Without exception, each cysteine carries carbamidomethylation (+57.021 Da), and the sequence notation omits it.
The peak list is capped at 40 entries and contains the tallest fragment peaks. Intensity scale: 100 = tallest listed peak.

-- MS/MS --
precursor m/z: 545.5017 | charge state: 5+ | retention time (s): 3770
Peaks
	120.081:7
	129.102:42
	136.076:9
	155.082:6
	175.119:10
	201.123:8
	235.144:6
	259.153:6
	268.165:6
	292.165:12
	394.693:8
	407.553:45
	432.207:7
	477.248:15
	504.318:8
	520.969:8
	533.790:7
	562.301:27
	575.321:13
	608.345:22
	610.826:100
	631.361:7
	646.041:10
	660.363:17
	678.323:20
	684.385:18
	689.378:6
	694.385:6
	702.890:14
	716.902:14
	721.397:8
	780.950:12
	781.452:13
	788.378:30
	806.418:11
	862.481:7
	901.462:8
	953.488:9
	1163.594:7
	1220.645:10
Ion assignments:
m/z 175.119: y1 +R
m/z 678.323: y5
m/z 806.418: y6 +K
m/z 953.488: y7 +F
m/z 477.248: y7²⁺
m/z 533.790: y8²⁺ +L
m/z 562.301: y9²⁺ +G
m/z 1220.645: y10 +P
m/z 610.826: y10²⁺
m/z 407.553: y10³⁺
m/z 660.363: y11²⁺ +V
m/z 716.902: y12²⁺ +L
m/z 780.950: y13²⁺ +K
m/z 520.969: y13³⁺
m/z 862.481: y14²⁺ +Y
m/z 575.321: y14³⁺
m/z 608.345: y15³⁺ +V
m/z 646.041: y16³⁺ +I
m/z 684.385: y17³⁺ +D
m/z 432.207: b4
m/z 788.378: b7 +LQD
m/z 394.693: b7²⁺
m/z 901.462: b8 +I
m/z 1163.594: b10 +VY
m/z 702.890: b12²⁺ +KL
m/z 155.082: int(PG)
m/z 268.165: int(PGL)
m/z 292.165: int(YK)
m/z 504.318: int(IVYK)
m/z 120.081: Imm-F
m/z 136.076: Imm-Y
m/z 781.452: y13²⁺ 13C
Shortlist:
1. SDKTLQDIVYKLVPGLFKDEMKR - 0.99
Mods: none | Molecular formula: C123H203N31O36S | Precursor mass error: -0.2 ppm | Protein match: Polycomb group RING finger protein 2 (PCGF2, P35227) | Species: Homo sapiens | Observed mass: 2722.472 Da | Order not shown by the fragments: S1-T4, L5-Q6, D19-K22

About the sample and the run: Material from Homo sapiens was analysed. Cleaved with trypsin. Fragmentation = HCD.